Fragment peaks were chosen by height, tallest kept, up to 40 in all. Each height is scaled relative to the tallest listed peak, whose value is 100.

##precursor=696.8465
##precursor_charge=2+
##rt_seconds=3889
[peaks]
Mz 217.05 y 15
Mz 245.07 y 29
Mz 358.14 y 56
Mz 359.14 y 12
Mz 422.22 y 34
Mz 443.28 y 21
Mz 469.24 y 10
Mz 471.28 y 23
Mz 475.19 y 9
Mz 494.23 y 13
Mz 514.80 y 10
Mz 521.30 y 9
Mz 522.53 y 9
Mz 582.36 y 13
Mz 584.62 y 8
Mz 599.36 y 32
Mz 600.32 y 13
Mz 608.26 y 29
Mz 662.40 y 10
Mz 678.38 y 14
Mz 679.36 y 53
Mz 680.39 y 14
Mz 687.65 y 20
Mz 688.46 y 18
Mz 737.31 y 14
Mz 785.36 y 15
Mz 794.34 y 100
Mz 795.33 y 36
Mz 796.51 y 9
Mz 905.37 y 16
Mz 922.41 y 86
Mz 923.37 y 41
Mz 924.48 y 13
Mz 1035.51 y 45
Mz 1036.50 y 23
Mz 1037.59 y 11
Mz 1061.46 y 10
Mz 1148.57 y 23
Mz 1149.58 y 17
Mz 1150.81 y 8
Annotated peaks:
- y3, 422.22
- y4, 521.30
- y5, 608.26
- y6, 737.31
- y7, 794.34
- y8, 922.41
- y9, 1035.51
- y10, 1148.57
- b2, 245.07
- b3, 358.14
- b4, 471.28
- b5, 599.36
- b7, 785.36
- y8-NH3, 905.37
- b5-NH3, 582.36
- a2, 217.05
- a4, 443.28
- p-H2O^2, 687.65
- b3 isotope, 359.14
- b5 isotope, 600.32
- y7 isotope, 795.33
- y8 isotope, 923.37
- y9 isotope, 1036.50
- y10 isotope, 1149.58
Sequences that fit: {"PFLIQGESVSC(+57.02)R": "99%"}
Molecular formula: C60H97N17O19S
Calculated mass: 1391.6867 Da
Mass error: -5.9 ppm
Backbone bonds with an ion: 8 of 11
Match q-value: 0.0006
From protein: Thioredoxin reductase (trxB, Q1DAY1)
Position in protein: 102-113
Protein's organism: Myxococcus xanthus
Neutral mass: 1391.678 Da
Residues the ladder does not order: P1-F2, S10-R12

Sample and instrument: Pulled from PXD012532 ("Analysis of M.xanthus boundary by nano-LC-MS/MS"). Material from Myxococcus xanthus DK 1622 was analysed. Sample details: strain: DK1622; material: colony cells from interaction zone; medium: CTT agar (1.5%); pairing: wild type with wild type (non-boundary); genotype: wild type. Protease used: trypsin. The instrument in this experiment was LTQ Orbitrap Velos; ions were fragmented by CID. MS2 resolution: low (0.5 m/z tolerance).